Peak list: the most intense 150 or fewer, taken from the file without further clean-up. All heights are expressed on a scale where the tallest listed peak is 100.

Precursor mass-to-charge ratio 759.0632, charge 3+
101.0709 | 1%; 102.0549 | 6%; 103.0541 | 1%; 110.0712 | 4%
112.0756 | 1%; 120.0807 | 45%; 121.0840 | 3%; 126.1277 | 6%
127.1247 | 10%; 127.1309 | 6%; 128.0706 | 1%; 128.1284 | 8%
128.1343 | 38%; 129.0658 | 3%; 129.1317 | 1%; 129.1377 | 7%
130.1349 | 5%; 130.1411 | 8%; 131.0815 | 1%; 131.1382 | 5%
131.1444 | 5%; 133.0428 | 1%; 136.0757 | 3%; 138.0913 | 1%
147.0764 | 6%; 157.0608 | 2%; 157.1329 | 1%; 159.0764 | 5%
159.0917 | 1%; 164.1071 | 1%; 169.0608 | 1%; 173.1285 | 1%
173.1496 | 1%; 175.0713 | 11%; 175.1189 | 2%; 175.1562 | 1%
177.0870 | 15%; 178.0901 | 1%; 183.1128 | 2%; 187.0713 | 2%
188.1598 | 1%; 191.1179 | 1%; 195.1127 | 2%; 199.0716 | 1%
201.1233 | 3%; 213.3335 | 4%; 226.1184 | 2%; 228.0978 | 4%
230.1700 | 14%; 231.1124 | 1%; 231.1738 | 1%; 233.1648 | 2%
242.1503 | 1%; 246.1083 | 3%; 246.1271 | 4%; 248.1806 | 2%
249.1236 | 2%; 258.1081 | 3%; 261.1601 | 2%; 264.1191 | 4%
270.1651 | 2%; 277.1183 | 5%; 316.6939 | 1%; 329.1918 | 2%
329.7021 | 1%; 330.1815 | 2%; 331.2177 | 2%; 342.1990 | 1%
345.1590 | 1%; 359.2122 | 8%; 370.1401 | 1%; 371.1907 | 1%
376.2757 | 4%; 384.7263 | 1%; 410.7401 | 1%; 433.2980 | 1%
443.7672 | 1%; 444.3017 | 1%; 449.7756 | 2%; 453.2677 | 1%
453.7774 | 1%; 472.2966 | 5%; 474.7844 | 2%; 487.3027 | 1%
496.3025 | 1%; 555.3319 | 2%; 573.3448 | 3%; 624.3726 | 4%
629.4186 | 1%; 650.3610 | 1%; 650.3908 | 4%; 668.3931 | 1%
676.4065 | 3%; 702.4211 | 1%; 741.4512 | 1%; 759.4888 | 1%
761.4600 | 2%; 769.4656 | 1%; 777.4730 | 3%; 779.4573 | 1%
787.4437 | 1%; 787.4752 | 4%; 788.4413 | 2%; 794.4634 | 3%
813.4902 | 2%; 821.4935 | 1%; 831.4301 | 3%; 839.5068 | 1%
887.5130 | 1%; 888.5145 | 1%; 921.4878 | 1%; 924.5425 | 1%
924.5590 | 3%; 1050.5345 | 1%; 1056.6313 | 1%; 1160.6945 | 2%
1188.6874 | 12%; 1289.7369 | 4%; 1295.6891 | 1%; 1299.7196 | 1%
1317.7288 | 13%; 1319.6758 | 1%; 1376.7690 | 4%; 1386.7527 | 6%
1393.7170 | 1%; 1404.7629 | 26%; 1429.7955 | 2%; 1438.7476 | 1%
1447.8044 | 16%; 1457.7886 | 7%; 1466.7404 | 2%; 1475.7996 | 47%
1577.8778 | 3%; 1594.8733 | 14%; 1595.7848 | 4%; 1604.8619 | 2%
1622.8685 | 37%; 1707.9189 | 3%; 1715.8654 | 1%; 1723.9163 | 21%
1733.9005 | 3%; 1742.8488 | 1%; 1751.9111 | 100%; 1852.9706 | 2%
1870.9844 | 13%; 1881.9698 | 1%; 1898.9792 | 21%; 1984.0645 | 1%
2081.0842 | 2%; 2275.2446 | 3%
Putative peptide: (+229.16)-ELTEEK(+229.16)ESAFEFLSSA (confidence 0.99)
PTMs: a TMT 6/10/11-plex tag on the N-terminus and a TMT 6/10/11-plex tag on K6; Elemental formula: C96[13C]8H161N19[15N]2O35; Theoretical neutral mass: 2274.1673 Da; Precursor error: +0.2 ppm; Explained intensity: 80%; Bond coverage: 13 of 15; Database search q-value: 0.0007; From protein: Malate dehydrogenase, cytoplasmic (MDH1, P40925); Residues: 319-334; Observed mass: 2274.168 Da; Order taken from the database: S15-A16
Peak identities: 102.0549: E immonium, 120.0807: F immonium, 121.0840: F immonium iso1, 126.1277: reporter ion, 127.1247: reporter ion, 127.1309: reporter ion, 128.1284: reporter ion, 128.1343: reporter ion, 129.1317: reporter ion, 129.1377: reporter ion, 130.1349: reporter ion, 130.1411: reporter ion, 131.1382: reporter ion, 131.1444: reporter ion, 147.0764: internal-SS-CO, 157.0608: internal-SS-H2O, 159.0764: y2-H2O, 173.1285: internal-LS-CO, 175.0713: internal-SS, 177.0870: y2, 178.0901: y2 iso1, 183.1128: internal-LS-H2O, 201.1233: internal-LS, 230.1700: intact tag, 231.1738: intact tag iso1, 233.1648: internal-FL-CO, 246.1083: y3-H2O, 249.1236: internal-FE-CO, 261.1601: internal-FL, 264.1191: y3, 277.1183: internal-FE, 331.2177: a1, 359.2122: b1, 444.3017: a2, 472.2966: b2, 555.3319: b3-H2O, 573.3448: b3, 650.3610: b7-H2O²⁺, 831.4301: b5, 1160.6945: a6, 1188.6874: b6, 1289.7369: a7, 1299.7196: b7-H2O, 1317.7288: b7, 1376.7690: a8, 1386.7527: b8-H2O, 1404.7629: b8, 1447.8044: a9, 1457.7886: b9-H2O, 1475.7996: b9, 1594.8733: a10, 1604.8619: b10-H2O, 1622.8685: b10, 1723.9163: a11, 1733.9005: b11-H2O, 1751.9111: b11, 1870.9844: a12, 1898.9792: b12, 2081.0842: b14-H2O

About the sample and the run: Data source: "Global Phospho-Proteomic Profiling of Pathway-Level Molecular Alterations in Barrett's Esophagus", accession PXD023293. The sample material stems from Homo sapiens. Experimental condition: material: esophageal biopsy; multiplexed: Barrett's esophagus, paired adjacent normal and non-Barrett's control biopsies. The sample was digested using trypsin. Analysis was carried out on Q Exactive HF-X. Where isotope peaks gave a fragment's charge, it was converted to its singly charged m/z.